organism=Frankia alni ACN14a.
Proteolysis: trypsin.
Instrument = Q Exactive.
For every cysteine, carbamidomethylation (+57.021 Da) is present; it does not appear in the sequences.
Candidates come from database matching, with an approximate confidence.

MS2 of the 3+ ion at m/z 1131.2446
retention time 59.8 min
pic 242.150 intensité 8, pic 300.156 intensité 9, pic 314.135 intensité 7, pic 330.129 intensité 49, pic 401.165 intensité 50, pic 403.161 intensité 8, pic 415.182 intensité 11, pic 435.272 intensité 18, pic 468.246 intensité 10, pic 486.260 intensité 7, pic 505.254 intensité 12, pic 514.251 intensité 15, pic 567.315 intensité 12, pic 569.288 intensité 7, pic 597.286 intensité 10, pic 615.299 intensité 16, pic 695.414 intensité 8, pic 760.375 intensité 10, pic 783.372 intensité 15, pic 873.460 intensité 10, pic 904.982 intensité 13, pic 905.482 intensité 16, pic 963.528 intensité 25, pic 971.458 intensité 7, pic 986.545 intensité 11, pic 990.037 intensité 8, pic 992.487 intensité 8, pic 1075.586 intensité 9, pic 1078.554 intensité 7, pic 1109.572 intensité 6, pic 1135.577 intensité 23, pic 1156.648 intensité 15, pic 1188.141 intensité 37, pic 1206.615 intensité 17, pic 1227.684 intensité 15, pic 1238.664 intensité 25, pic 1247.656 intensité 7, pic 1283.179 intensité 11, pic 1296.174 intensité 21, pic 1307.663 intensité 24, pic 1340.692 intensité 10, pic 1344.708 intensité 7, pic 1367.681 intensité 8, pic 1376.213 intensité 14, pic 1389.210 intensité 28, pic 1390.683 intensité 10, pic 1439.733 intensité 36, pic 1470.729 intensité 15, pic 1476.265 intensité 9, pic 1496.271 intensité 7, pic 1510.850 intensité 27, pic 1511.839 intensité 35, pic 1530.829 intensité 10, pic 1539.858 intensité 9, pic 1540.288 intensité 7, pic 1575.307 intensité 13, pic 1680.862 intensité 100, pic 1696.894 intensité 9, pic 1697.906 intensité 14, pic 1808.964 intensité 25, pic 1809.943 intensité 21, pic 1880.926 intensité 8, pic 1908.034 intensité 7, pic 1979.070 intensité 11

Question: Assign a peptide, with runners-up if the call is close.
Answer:
#1 DVDALTWDTPEGIAVKPLYTAGDTAQLDFLR (99%)

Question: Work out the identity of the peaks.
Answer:
300.156 → internal DAL
314.135 → internal DTP
330.129 → b3
401.165 → b4
403.161 → internal TWD
435.272 → y3
468.246 → internal PEGIA
486.260 → a5
514.251 → b5
567.315 → internal PEGIAV
597.286 → b6-H2O
615.299 → b6
783.372 → b7-H2O
904.982 → y16 2+
905.482 → y16 2+ 13C
963.528 → y8
990.037 → y18 2+
1078.554 → y9
1135.577 → y10
1188.141 → y22 2+
1206.615 → y11
1238.664 → y23 2+
1296.174 → y24 2+
1307.663 → y12
1389.210 → y25 2+
1439.733 → y26 2+
1470.729 → y13
1496.271 → y27 2+
1680.862 → y15
1808.964 → y16
1908.034 → y17
1979.070 → y18
Likely interfering peptide: QLAGFADERPAGVAGPGVGEPSVAGLLLAEAAGWR (3+, m/z 1130.60): b2 242.150, y7 760.375, y8 873.460, y9 986.545, y11 1156.648, y12 1227.684, y15 1510.850